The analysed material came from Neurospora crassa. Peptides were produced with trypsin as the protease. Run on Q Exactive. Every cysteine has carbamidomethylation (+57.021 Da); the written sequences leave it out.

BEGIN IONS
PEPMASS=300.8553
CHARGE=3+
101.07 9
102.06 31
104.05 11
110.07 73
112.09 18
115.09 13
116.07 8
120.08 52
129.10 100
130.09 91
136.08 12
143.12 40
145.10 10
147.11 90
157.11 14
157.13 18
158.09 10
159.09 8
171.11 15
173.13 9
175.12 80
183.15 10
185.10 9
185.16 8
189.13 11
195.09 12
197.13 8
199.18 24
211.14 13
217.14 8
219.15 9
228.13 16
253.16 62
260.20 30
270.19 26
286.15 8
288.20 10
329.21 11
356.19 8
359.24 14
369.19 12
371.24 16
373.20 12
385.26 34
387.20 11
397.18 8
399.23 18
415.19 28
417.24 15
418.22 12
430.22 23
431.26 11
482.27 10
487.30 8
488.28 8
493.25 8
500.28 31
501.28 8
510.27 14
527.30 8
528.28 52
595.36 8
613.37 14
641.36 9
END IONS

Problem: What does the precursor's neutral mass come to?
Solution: (m/z − 1.00728) × 3 = 899.544 Da.

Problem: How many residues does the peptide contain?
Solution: A total of 7 residues.

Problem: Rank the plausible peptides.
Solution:
1) LREELIK (confidence 0.98)

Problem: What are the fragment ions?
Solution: immonium E at 102.06, immonium R-NH3 at 112.09, y1-H2O at 129.10, y1-NH3 at 130.09, y1 at 147.11, b2-NH3 at 253.16, y2 at 260.20, b2 at 270.19, a3 at 371.24, REE-H2O internal at 397.18, b3 at 399.23, REE internal at 415.19, a4 at 500.28, b4-H2O at 510.27, b4 at 528.28, a5 at 613.37, b5 at 641.36

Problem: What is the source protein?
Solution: Uncharacterized protein (NCU08921, Q1K669), residues 485 to 491; it is shared, with other genes numbering 1.

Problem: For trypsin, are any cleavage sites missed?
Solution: Total missed: 1 (after R2).